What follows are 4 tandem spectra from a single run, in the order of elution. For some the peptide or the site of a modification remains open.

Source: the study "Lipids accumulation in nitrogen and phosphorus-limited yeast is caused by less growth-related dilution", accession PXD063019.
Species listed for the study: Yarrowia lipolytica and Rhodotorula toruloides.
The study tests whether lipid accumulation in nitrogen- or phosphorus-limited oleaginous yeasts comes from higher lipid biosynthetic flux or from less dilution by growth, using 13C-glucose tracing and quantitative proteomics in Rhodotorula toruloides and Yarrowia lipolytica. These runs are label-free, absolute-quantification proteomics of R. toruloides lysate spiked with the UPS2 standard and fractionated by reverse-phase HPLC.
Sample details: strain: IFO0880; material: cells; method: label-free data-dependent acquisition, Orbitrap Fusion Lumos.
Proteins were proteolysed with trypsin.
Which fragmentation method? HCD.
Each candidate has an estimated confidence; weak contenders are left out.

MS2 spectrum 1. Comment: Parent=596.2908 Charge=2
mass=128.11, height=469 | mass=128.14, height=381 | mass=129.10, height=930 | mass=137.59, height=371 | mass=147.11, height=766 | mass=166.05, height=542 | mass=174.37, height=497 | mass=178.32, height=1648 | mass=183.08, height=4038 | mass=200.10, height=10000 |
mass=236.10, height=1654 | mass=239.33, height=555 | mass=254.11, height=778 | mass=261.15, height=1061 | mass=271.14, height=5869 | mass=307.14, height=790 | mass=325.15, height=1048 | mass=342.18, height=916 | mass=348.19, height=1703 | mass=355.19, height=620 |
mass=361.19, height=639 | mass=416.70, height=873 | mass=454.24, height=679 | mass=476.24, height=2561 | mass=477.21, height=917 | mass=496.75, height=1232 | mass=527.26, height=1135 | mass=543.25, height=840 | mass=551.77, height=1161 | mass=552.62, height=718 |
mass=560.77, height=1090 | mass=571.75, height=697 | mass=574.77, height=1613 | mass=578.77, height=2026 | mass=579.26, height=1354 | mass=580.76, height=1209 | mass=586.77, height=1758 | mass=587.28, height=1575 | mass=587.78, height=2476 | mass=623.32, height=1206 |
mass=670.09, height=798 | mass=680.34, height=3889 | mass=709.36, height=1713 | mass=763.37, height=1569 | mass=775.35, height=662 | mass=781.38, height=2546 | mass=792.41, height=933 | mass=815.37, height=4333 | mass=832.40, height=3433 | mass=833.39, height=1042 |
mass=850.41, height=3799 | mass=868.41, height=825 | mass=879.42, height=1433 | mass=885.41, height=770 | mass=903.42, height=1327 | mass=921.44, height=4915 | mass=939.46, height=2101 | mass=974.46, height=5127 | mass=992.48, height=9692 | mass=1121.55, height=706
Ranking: {"AQAAS[-18.0106]TGFGASGGK": "low", "AQAAST[-18.0106]GFGASGGK": "low"}
Measured neutral mass: 1190.567 Da
Fragment ions (top candidate):
129.10	y(1)-H2O
147.11	y(1)
183.08	b(2)-NH3
200.10	b(2)
254.11	b(3)-NH3
261.15	y(3)
271.14	b(3)
325.15	b(4)-NH3
342.18	b(4)
348.19	y(4)
416.70	y(10)-H2O²⁺
476.24	y(6)
496.75	y(12)²⁺
551.77	y(13)-H2O²⁺
560.77	y(13)²⁺
587.28	prec-H2O²⁺
587.78	prec-NH3²⁺
623.32	y(7)
680.34	y(8)
763.37	y(9)-H2O
781.38	y(9)
832.40	y(10)-H2O
833.39	y(10)-NH3
850.41	y(10)
903.42	y(11)-H2O
921.44	y(11)
974.46	y(12)-H2O
992.48	y(12)

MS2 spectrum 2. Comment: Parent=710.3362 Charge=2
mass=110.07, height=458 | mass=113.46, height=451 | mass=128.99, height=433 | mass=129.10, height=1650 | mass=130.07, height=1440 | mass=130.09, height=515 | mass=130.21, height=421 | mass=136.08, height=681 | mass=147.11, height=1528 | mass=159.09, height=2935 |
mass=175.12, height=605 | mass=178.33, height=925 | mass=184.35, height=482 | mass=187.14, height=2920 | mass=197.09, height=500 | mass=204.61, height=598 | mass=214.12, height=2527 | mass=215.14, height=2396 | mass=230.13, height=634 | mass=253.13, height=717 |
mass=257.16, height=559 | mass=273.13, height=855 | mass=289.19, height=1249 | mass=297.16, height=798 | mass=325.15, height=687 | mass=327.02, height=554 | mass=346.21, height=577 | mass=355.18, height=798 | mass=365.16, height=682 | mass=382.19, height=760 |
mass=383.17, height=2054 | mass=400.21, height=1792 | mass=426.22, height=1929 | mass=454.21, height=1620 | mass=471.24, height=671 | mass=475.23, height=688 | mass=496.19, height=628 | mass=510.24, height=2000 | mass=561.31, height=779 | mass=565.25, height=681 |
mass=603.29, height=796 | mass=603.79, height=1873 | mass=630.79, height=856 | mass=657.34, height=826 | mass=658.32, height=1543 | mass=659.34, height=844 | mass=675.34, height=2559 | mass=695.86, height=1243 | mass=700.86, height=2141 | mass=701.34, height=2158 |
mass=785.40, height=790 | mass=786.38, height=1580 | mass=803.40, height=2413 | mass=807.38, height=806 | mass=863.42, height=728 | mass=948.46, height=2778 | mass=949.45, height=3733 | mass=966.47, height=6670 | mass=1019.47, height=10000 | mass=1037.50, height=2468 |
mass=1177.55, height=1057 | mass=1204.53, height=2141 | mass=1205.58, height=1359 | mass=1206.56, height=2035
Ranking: unassigned
Measured neutral mass: 1418.658 Da

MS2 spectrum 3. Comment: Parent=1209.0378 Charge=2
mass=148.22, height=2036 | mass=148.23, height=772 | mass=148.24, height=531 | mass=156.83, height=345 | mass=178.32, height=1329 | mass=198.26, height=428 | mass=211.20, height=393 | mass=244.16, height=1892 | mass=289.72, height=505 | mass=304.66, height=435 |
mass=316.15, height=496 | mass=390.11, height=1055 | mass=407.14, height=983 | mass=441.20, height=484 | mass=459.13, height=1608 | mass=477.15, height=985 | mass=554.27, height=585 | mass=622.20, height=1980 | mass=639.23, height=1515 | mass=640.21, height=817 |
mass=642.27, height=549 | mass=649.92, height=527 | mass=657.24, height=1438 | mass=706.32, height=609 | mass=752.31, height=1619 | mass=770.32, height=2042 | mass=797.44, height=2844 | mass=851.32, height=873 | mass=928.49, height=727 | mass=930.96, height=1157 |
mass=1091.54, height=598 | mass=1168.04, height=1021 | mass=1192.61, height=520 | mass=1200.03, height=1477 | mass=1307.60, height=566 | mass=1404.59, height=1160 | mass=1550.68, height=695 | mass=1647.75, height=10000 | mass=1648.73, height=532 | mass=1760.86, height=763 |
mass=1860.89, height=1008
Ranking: {"QMM[+15.9949]SYIPDQDTYMPVDEIPK": "medium", "QM[+15.9949]MSYIPDQDTYMPVDEIPK": "very low"}
Measured neutral mass: 2416.061 Da
Fragment ions (top candidate):
244.16	y(2)
390.11	b(3)-NH3
407.14	b(3)
441.20	int PVDE
477.15	b(4)-NH3
639.23	b(5)-H2O
640.21	b(5)-NH3
657.24	b(5)
752.31	b(6)-H2O
770.32	b(6)
797.44	y(7)
928.49	y(8)
1091.54	y(9)
1192.61	y(10)
1200.03	prec-H2O²⁺
1307.60	y(11)
1550.68	y(13)
1647.75	y(14)
1760.86	y(15)

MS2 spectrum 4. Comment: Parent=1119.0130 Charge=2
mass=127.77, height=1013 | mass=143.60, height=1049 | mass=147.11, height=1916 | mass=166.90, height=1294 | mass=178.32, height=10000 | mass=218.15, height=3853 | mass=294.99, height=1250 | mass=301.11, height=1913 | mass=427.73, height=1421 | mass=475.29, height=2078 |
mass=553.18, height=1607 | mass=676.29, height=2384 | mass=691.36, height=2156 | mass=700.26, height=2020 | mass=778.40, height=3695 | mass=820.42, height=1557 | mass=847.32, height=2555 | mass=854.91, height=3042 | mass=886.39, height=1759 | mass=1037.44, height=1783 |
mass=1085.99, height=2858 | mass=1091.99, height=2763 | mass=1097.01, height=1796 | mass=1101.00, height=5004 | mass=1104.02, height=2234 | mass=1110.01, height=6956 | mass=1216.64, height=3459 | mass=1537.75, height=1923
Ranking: {"DQGVEFFSSPVELSSEGTVAK plus an aluminium ion in place of three protons (+23.958 Da), site not determined": "fairly high"}
Measured neutral mass: 2236.011 Da
Fragment ions:
147.11	y(1)
218.15	y(2)
301.11	b(3)
475.29	y(5)
553.18	b(5)
691.36	y(7)
700.26	b(6)
778.40	y(8)
847.32	b(7)
1110.01	prec-H2O²⁺
1216.64	y(12)
1537.75	y(15)